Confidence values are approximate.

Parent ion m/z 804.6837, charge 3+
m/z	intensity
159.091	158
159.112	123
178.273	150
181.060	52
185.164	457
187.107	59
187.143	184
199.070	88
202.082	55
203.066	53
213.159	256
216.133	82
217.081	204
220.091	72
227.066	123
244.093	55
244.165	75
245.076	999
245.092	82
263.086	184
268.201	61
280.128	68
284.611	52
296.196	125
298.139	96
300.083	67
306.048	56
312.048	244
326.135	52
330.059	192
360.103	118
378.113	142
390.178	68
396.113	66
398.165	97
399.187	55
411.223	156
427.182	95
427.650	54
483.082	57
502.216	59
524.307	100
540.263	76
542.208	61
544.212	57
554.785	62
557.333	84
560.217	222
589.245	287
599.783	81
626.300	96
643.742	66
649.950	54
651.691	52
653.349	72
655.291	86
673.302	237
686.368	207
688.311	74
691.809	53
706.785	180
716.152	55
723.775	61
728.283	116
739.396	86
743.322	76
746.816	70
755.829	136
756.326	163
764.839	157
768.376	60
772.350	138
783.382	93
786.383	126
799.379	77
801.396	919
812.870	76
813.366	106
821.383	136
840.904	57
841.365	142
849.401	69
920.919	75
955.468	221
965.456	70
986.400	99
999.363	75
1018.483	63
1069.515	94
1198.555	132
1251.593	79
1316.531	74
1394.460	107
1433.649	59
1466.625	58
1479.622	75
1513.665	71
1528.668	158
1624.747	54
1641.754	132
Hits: {"LVSKEEDPGNENSEIIS[Phospho]IDED": "99%"}
Mods: phosphorylation on S17 | Molecular formula: C96H155N24O46P | Observed mass: 2411.029 Da | Order not fixed by the main ion series: L1-V2, S3-E5, P8-G9, N12-E14, I16-I18, E20-D21
Annotated peaks: 245.076 (y2-H2O), 801.396 (b7), 185.164 (a2), 213.159 (b2), 673.302 (y6-H3PO4), 560.217 (y5-H3PO4), 955.468 (b9), 686.368 (b6), 217.081 (int SE), 263.086 (y2), 756.326 (b14-NH3++), 1528.668 (b14), 764.839 (b14++), 378.113 (y3), 755.829 (b14-H2O++), 821.383 (b15++), 1641.754 (b15), 1198.555 (b11), 786.383 (y7-H3PO4), 159.112 (int VS-CO), 360.103 (y3-H2O), 813.366 (b15-NH3++ isotope), 398.165 (int PGNE), 1069.515 (b10), 783.382 (b7-H2O), 199.070 (int SE-H2O), 557.333 (b5), 216.133 (int SK), 599.783 (b11++), 812.870 (b15-NH3++), 1513.665 (y14-H3PO4), 396.113 (int S[Phospho]ID), 502.216 (int KEED), 187.107 (int VS), 202.082 (int NS), 244.093 (int NE), 691.809 (b13-NH3++)

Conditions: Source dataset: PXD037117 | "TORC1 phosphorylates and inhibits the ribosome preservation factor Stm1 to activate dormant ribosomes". Species in the dataset: Saccharomyces cerevisiae and Homo sapiens. The sample: extract: phosphopeptides (Fe(III)-IMAC enrichment). Source instrument: Orbitrap Fusion Lumos.